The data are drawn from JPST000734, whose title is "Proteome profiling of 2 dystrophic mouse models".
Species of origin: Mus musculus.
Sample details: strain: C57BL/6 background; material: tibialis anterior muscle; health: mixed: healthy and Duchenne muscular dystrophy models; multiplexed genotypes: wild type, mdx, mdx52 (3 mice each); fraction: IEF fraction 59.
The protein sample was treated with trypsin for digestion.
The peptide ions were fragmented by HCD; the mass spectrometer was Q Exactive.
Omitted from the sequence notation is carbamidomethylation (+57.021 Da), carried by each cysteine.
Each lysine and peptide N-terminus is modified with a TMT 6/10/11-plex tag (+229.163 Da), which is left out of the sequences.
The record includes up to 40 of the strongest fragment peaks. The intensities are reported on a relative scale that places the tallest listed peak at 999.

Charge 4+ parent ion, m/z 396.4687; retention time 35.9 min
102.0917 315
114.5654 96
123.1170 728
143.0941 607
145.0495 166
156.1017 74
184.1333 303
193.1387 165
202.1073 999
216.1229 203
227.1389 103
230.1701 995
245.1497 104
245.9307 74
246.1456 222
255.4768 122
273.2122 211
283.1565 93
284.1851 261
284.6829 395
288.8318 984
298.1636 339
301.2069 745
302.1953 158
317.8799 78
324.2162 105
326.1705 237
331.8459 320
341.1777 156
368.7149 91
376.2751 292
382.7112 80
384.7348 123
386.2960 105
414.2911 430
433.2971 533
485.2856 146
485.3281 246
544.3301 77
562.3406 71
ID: ALALQQEEGK, carrying a calcium ion in place of two protons (+37.947 Da) at an undetermined site
Confidence: very likely
Species: Mus musculus
Ion assignments: 230.1701 tag ion; 273.2122 a1; 301.2069 b1; 376.2751 y1; 386.2960 a2; 414.2911 b2; 433.2971 y2; 485.3281 b3; 544.3301 y3-H2O; 562.3406 y3